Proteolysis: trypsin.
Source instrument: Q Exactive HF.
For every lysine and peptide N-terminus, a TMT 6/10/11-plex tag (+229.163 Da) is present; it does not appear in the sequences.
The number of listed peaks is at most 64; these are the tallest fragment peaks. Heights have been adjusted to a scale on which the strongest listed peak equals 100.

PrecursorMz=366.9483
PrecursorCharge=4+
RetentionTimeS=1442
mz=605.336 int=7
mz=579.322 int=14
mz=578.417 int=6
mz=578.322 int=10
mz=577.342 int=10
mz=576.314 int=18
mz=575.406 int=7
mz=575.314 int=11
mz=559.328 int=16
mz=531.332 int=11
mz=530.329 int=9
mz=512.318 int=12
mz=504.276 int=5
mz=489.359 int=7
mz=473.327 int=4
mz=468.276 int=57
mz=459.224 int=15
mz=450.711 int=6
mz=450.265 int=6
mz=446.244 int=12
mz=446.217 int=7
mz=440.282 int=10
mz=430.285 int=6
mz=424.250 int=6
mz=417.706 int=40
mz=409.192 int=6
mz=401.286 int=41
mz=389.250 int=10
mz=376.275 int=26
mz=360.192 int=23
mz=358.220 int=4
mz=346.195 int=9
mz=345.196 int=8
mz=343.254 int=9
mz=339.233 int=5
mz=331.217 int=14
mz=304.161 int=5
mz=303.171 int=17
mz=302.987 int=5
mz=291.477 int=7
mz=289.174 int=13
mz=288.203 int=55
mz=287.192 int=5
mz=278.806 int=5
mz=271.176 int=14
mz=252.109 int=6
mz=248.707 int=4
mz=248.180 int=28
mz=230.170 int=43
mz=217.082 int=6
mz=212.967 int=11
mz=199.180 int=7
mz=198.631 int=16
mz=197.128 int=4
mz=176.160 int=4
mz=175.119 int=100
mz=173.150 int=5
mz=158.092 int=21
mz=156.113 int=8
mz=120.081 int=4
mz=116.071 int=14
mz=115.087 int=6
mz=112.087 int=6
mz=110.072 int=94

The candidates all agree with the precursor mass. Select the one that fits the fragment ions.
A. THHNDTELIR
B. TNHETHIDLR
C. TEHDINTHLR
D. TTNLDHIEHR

It is A, THHNDTELIR. Per candidate, the matched b and y ions number 11 for A, 3 for B, 3 for C and 2 for D.

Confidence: 0.99
Labelled peaks: 110.072 imm H | 112.087 imm R-NH3 | 158.092 y1-NH3 | 175.119 y1 | 217.082 int DT | 230.170 intact tag | 252.109 int HN | 271.176 y2-NH3 | 278.806 b5^3 | 288.203 y2 | 303.171 b3^2 | 331.217 b1 | 360.192 b4^2 | 401.286 y3 | 409.192 b5-NH3^2 | 417.706 b5^2 | 440.282 a2 | 450.265 b2-H2O | 459.224 b6-H2O^2 | 468.276 b2 | 512.318 y4-H2O | 530.329 y4 | 577.342 a3 | 605.336 b3